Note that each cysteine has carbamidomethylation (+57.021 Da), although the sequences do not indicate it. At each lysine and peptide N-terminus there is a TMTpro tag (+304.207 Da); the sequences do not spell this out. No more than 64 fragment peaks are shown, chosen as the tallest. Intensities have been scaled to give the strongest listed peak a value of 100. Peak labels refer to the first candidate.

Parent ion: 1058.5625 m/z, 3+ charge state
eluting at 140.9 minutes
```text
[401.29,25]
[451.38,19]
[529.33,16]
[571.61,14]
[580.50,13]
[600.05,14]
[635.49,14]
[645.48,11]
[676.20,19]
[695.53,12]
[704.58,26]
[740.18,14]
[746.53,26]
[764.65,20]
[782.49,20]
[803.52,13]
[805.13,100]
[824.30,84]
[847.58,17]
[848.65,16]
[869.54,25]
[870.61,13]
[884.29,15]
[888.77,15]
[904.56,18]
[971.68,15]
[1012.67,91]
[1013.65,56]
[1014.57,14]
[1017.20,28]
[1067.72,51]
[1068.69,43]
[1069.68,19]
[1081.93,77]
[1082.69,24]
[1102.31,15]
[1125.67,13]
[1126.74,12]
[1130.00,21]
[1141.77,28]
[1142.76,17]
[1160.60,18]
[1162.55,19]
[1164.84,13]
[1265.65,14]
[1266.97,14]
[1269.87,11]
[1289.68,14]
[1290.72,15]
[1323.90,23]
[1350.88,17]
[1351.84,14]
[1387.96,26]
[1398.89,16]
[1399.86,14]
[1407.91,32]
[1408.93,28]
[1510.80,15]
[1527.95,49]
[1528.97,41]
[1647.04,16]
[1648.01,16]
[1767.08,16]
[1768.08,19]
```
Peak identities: y3 +PER 401.29, y4 +Q 529.33, y8 1012.67, y9 +L 1125.67, y11 +PQ 1350.88, y11(2+) 676.20, y12 +G 1407.91, y12(2+) 704.58, y13(2+) +A 740.18, y15 +PA 1647.04, y15(2+) 824.30, y16(2+) +E 888.77, y19(2+) +GAE 1017.20, y21(2+) +GL 1102.31, b5 746.53, b6 +G 803.52, b8 +PA 971.68, b10 +GL 1141.77, b10(2+) 571.61, b12 +GA 1269.87, b13 +E 1398.89, b14 +E 1527.95, b14(2+) 764.65, b17 +PAA 1767.08, b17(2+) 884.29, b21(2+) 1081.93, b24(2+) +PSW 1266.97, b23-H2O(2+) 1164.84, y8 isotope 1013.65, b10 isotope 1142.76, y11 isotope 1351.84, b13 isotope 1399.86, y12 isotope 1408.93, b14 isotope 1528.97, y15 isotope 1648.01, b17 isotope 1768.08
Proposed sequence: GSSPLGPAGLGAEEPAAGPQLPSWLQPER
ID confidence: very high, 99%
Competing matches: nothing close
Chemical formula: C135[13C]7H222N36[15N]2O44
Calculated mass: 3172.6478 Da
Precursor error: +5.6 ppm
Intensity explained: 60%
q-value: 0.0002
From protein: Protein Mis18-beta (OIP5, O43482)
Protein positions: 46-74
Protein's organism: Homo sapiens
Precursor neutral mass: 3172.666 Da
Residues the ladder does not order: G1-L5, P7-A8, G9-L10, G11-A12, P15-A16, P19-Q20, P22-W24, P27-R29

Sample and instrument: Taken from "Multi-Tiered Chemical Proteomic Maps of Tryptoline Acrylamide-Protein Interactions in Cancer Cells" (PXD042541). Origin (species): Homo sapiens. Experimental condition: strain: Ramos; material: cells. Enzymatic digestion was performed using trypsin. Fragmented by CID. Fragment tolerance: 0.5 m/z.